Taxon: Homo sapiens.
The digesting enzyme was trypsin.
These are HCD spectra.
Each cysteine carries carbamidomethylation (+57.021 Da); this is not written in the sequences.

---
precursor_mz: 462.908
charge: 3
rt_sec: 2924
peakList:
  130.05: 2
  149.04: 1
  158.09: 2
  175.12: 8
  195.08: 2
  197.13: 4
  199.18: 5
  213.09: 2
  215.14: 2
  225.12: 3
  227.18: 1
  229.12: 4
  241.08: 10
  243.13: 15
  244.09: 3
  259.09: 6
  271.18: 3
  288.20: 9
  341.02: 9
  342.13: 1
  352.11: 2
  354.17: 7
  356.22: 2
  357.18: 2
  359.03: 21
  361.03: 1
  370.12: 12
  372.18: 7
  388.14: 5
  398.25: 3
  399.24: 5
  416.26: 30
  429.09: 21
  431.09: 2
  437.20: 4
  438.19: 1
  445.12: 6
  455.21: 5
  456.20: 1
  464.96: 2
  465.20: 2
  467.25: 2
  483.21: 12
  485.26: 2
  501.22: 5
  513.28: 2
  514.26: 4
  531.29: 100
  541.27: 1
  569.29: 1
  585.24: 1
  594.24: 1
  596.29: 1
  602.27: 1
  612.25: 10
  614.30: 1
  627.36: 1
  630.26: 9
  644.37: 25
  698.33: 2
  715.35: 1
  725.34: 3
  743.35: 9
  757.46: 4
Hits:
  EEELELIDQLR: 99%
Elemental formula: C59H99N15O23 | Explained intensity: 76% | Bond coverage: 9 of 10 | Protein: DISP complex protein LRCH3 (LRCH3, Q96II8) | Location: 653-663 | Species: Homo sapiens
Peak annotations: 175.12 is y1, 288.20 is y2, 416.26 is y3, 531.29 is y4, 644.37 is y5, 757.46 is y6, 259.09 is b2, 388.14 is b3, 501.22 is b4, 630.26 is b5, 743.35 is b6, 158.09 is y1-NH3, 271.18 is y2-NH3, 398.25 is y3-H2O, 399.24 is y3-NH3, 513.28 is y4-H2O, 514.26 is y4-NH3, 241.08 is b2-H2O, 370.12 is b3-H2O, 483.21 is b4-H2O, 612.25 is b5-H2O, 725.34 is b6-H2O, 602.27 is a5, 715.35 is a6, 199.18 is int. LI-CO, 215.14 is int. EL-CO, 225.12 is int. EL-H2O, 227.18 is int. LI, 229.12 is int. ID, 243.13 is int. EL, 244.09 is int. DQ, 354.17 is int. EEL-H2O, 356.22 is int. LEL, 357.18 is int. IDQ, 372.18 is int. EEL, 485.26 is int. ELEL